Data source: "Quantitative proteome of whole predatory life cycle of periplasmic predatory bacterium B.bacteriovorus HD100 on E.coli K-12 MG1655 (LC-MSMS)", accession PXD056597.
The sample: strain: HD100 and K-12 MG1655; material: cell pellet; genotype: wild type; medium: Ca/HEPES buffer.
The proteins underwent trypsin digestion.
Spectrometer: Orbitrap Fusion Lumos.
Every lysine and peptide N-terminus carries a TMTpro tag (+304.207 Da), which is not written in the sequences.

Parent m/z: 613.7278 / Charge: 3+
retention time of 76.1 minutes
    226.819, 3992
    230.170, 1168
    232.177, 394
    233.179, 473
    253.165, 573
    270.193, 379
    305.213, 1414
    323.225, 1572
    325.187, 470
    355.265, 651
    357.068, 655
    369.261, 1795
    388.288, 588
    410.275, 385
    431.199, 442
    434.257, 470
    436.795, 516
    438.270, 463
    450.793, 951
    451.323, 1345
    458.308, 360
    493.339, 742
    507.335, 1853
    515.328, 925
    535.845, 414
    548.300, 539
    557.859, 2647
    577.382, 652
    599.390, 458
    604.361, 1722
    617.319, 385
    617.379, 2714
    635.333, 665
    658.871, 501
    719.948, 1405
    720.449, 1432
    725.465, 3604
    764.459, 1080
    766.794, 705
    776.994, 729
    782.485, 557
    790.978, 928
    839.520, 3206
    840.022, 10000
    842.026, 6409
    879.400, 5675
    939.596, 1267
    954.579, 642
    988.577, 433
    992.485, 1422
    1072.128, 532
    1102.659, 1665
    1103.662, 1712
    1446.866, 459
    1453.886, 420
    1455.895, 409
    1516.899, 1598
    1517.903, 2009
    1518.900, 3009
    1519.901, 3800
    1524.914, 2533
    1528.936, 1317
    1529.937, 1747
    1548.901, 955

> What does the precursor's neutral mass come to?
In daltons, 1838.162, from (m/z − 1.00728) × 3.

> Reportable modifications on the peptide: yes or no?
No, none.

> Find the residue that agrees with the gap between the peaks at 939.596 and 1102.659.
The gap is 163.063, which matches tyrosine (Y), residue mass 163.063.

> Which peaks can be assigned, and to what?
458.308 [y4] | 515.328 [y5] | 725.465 [y7] | 939.596 [y9] | 1102.659 [y10] | 369.261 [b1^2] | 450.793 [b2^2] | 507.335 [b3^2] | 557.859 [b4^2] | 719.948 [b8^2] | 270.193 [y2-H2O] | 305.213 [whole tag] | 720.449 [b8^2+i] | 1103.662 [y10+i]

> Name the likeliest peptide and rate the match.
  KYLTPIGGLIR	0.99

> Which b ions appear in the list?
b1, b2, b3, b4 and b8.

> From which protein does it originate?
Capsular polysaccharide synthesis enzyme Cap8M (capM, Q6MMD7), residues 76 to 86.

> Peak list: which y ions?
y4, y5, y7, y9 and y10.

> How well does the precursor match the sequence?
theoretical_mz=613.7286; error=-1.3 ppm.